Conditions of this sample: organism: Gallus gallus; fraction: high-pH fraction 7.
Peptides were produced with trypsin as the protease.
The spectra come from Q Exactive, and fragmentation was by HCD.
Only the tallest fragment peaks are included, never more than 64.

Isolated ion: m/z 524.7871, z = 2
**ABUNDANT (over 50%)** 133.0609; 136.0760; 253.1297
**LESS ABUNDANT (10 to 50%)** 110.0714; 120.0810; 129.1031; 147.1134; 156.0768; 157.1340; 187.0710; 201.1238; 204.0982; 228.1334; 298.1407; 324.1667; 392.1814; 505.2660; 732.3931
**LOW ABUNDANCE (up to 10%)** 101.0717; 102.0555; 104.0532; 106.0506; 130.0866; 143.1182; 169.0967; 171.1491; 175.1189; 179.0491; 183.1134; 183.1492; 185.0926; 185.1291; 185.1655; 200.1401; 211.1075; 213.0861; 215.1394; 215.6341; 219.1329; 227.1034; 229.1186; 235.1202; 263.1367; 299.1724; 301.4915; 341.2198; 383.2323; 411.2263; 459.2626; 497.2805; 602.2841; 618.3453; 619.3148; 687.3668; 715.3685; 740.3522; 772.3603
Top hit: IDYILNLAN 99%
Modifications: none
Elemental formula: C48H77N11O15
Calculated mass: 1047.5601 Da
Matched intensity: 41%
Cleavages seen: 7 of 8
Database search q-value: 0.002
Observed mass: 1047.560 Da
Peak labels: y1 = 133.06 | y2 = 204.10 | b2 = 229.12 | b3 = 392.18 | b4 = 505.27 | b5 = 618.35 | b6 = 732.39 | y2-NH3 = 187.07 | y3-H2O = 299.17 | b2-H2O = 211.11 | b6-NH3 = 715.37 | a2 = 201.12 | int. ILN = 341.22 | imm(Y) = 136.08